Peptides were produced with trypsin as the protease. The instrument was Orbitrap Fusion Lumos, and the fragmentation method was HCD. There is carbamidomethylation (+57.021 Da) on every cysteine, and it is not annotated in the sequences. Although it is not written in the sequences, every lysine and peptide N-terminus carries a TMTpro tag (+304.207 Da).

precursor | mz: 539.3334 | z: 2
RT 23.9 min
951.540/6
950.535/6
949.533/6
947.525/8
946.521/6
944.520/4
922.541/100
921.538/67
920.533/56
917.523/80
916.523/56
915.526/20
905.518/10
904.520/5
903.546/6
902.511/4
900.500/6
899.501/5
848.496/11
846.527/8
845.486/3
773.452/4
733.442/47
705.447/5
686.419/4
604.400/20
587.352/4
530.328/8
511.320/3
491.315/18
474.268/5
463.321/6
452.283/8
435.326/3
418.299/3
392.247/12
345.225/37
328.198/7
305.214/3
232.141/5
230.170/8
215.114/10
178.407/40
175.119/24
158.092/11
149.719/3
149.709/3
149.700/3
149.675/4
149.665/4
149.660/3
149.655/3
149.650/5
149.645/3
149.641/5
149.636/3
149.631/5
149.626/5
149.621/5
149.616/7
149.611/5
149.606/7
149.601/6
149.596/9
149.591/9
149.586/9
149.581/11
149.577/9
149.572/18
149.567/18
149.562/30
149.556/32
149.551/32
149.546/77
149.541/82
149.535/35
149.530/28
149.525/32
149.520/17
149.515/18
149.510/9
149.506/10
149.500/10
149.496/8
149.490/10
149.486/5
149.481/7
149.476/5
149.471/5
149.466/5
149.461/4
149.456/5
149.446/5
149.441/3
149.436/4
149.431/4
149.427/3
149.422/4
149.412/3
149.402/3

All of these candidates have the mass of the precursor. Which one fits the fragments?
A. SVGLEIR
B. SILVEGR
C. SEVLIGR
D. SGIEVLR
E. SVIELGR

Answer: E
How many b and y ions does each candidate match? 7 for A, 6 for B, 8 for C, 4 for D and 12 for E.

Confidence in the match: 99%
Labelled peaks: 158.092 y1-NH3; 175.119 y1; 215.114 y2-NH3; 232.141 y2; 305.214 intact tag; 328.198 y3-NH3; 345.225 y3; 392.247 b1; 463.321 a2; 474.268 y4; 491.315 b2; 530.328 prec-H2O^2; 587.352 y5; 604.400 b3; 686.419 y6; 705.447 a4; 733.442 b4; 846.527 b5; 903.546 b6